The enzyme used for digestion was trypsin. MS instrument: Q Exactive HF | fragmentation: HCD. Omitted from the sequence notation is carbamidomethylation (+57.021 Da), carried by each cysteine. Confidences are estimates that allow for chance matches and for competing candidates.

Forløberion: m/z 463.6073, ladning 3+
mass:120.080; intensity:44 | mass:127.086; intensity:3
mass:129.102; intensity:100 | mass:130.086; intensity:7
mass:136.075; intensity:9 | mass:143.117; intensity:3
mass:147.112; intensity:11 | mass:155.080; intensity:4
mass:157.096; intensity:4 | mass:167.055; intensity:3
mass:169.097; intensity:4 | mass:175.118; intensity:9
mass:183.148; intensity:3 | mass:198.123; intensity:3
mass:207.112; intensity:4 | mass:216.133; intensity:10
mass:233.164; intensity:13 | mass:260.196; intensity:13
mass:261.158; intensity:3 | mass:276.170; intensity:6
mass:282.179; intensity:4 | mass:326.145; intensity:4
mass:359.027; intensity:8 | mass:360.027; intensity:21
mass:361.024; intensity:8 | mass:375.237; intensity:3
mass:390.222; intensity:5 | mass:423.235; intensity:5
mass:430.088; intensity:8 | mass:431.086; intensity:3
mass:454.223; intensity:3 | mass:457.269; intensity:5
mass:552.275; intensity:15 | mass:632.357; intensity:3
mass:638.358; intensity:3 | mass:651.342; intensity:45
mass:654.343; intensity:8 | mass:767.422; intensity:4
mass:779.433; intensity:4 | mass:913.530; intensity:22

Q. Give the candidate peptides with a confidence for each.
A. LFSKPALKEDLK (very strong, 99%)

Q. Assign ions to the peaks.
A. immonium F (120.080), y1-H2O (129.102), y1-NH3 (130.086), y1 (147.112), a2 (233.164), y2 (260.196), b2 (261.158), internal PAL (282.179), y8++ (457.269), y5 (632.357), internal PALKED (654.343), y8 (913.530)

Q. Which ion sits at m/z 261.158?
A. m/z 261.158 is identified as b2, representing the first 2 residues (LF), charge 1+.

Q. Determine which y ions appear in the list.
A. y1, y2, y5 and y8.

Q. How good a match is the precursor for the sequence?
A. The calculated m/z comes out at 463.6098, for an error of -5.3 ppm.

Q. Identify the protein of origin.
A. Lysine-specific demethylase 3A (Kdm3a, Q6PCM1), residues 760 to 771.